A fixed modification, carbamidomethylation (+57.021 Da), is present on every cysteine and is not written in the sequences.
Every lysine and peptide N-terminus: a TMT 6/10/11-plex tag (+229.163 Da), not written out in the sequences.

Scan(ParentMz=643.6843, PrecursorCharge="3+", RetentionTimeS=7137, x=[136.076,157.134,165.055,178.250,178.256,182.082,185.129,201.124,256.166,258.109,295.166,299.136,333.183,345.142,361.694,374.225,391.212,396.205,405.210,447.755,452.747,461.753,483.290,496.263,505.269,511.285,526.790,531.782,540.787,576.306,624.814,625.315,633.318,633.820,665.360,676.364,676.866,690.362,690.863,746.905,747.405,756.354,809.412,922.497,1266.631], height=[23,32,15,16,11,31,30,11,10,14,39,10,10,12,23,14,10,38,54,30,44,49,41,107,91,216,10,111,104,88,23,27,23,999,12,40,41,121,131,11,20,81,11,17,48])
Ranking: {"SGHPGGSLSAADILAALY": "99%"}
Modifications: only the fixed ones
Calculated monoisotopic mass: 1928.0206 Da
Intensity explained: 90%
Bond coverage: 14 of 17
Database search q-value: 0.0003
Protein: Transketolase domain protein (Dhaf_4745, B8FYY8)
Species: Desulfitobacterium hafniense
Precursor neutral mass: 1928.031 Da
Stretches of unproven order: S1-G2, P4-G5
Interpreted peaks:
Y immonium: 136.076
internal LA-CO: 157.134
y1+: 182.082
internal LA: 185.129
internal SL: 201.124
internal LAA: 256.166
internal AAD: 258.109
y2+: 295.166
internal PGGS: 299.136
b5++: 333.183
internal SAAD: 345.142
b6++: 361.694
b2+: 374.225
b7-H2O++: 396.205
b7++: 405.210
b8-H2O++: 452.747
b8++: 461.753
a3+: 483.290
b9-H2O++: 496.263
b9++: 505.269
b3+: 511.285
b10-H2O++: 531.782
b10++: 540.787
b11++: 576.306
b12-H2O++: 624.814
b12-H2O++ M+1: 625.315
b12++: 633.820
b5+: 665.360
b13++: 690.362
b13++ M+1: 690.863
b14++: 746.905
b14++ M+1: 747.405
b7+: 809.412
b8+: 922.497
b12+: 1266.631

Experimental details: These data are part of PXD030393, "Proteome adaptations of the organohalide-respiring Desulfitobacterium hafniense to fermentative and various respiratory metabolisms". This one is from Desulfitobacterium hafniense DCB-2. Experimental condition: strain: DCB-2; material: cells; extract: OFF-Gel peptide fraction; fraction: 04. The digest was prepared with trypsin. Fragmentation: HCD; instrument: Orbitrap Fusion Lumos.